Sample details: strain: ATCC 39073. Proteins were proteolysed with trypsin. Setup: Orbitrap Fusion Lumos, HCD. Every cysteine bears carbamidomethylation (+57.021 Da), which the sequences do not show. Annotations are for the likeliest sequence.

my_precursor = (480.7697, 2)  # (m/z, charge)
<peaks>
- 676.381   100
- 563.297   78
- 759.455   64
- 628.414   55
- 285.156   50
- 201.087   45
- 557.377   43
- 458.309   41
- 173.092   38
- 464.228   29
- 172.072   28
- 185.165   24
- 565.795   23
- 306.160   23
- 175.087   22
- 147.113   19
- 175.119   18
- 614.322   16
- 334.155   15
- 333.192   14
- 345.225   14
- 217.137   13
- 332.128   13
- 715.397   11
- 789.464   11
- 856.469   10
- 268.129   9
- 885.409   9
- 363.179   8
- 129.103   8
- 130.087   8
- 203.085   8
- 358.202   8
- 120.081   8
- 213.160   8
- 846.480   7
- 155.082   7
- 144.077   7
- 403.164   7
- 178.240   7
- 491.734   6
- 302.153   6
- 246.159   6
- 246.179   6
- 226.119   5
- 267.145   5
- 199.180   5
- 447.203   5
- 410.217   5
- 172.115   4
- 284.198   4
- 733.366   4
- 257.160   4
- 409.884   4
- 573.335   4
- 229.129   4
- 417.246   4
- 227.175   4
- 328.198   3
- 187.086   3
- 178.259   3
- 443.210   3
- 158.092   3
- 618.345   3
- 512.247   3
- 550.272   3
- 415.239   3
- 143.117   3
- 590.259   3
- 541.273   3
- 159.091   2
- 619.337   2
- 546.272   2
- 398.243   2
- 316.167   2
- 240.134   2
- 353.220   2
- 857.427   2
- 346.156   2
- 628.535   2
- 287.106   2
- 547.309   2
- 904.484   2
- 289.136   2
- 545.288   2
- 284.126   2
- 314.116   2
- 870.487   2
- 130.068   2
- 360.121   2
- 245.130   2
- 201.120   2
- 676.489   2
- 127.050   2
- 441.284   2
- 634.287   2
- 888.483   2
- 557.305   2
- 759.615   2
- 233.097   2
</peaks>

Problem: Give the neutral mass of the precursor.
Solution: 959.525 Da; that is (m/z − 1.00728) times 2.

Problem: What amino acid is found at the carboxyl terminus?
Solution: Residue: arginine (R).

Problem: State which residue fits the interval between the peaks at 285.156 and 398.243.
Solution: Subtraction gives 113.087, which matches the residue mass of leucine or isoleucine (L/I) (113.084).

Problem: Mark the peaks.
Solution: 676.381 y6; 563.297 y5; 285.156 b3; 464.228 y4; 172.072 b2; 306.160 y2; 175.119 y1; 789.464 y7; 268.129 b3-NH3; 363.179 y3; 846.480 y8; 144.077 a2; 267.145 b3-H2O; 447.203 y4-NH3; 284.198 internal GLI; 257.160 a3; 158.092 y1-NH3; 546.272 y5-NH3; 398.243 b4; 346.156 y3-NH3; 289.136 y2-NH3; 545.288 y5-H2O

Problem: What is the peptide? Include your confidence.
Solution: NGLIVTGMR
P(correct): 0.99
Not ruled out: none found
Further peaks fit a co-eluting peptide: AEMAVLVAR, charge 2, m/z 480.27; its peaks: 201.087 b2; 332.128 b3; 345.225 y3; 403.164 b4; 458.309 y4; 557.377 y5; 628.414 y6; 759.455 y7